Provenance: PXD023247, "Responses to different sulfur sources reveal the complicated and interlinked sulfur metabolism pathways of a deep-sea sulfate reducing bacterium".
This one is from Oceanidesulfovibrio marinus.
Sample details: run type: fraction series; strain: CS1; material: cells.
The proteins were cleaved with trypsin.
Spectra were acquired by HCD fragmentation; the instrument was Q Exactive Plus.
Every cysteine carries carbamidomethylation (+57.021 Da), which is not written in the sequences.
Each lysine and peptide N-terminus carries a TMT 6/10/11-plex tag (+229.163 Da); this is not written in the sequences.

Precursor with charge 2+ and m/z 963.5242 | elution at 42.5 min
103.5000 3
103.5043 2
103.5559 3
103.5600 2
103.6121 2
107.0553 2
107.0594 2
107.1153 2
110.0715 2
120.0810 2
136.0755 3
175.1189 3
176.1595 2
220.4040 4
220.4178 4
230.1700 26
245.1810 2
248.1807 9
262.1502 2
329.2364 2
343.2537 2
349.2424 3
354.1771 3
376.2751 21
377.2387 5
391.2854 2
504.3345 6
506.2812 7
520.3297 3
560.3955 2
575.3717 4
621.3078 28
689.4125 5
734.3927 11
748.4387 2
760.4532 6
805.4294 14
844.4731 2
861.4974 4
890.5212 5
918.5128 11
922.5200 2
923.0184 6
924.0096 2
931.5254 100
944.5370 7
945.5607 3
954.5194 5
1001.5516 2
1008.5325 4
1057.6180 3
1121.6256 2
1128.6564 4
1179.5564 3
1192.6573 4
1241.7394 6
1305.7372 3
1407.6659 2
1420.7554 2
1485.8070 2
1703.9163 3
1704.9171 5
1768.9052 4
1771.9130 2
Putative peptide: FEDIAIM[Oxidation]TANAQK [high, 99%]
Molecular formula: C79[13C]8H142N18[15N]2O26S; Calculated monoisotopic mass: 1925.0334 Da; Error: +0.2 ppm; Intensity explained: 76%; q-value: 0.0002; Protein's organism: Oceanidesulfovibrio marinus; Order not fixed by the main ion series: none
Marked peaks:
- F immonium, 120.0810
- tag ion, 230.1700
- a1, 349.2424
- y1, 376.2751
- b1, 377.2387
- y2, 504.3345
- b2, 506.2812
- y3, 575.3717
- b3, 621.3078
- y4, 689.4125
- b4, 734.3927
- y5, 760.4532
- b5, 805.4294
- y6-NH3, 844.4731
- y6, 861.4974
- a6, 890.5212
- b6, 918.5128
- parent-CH4SO^2, 931.5254
- y7-CH4SO, 944.5370
- parent-H2O^2, 954.5194
- b7-CH4SO, 1001.5516
- y7, 1008.5325
- y8-CH4SO, 1057.6180
- y8, 1121.6256
- y9-CH4SO, 1128.6564
- y9, 1192.6573
- y10-CH4SO, 1241.7394
- y10, 1305.7372
- y11, 1420.7554
- y12-CH4SO, 1485.8070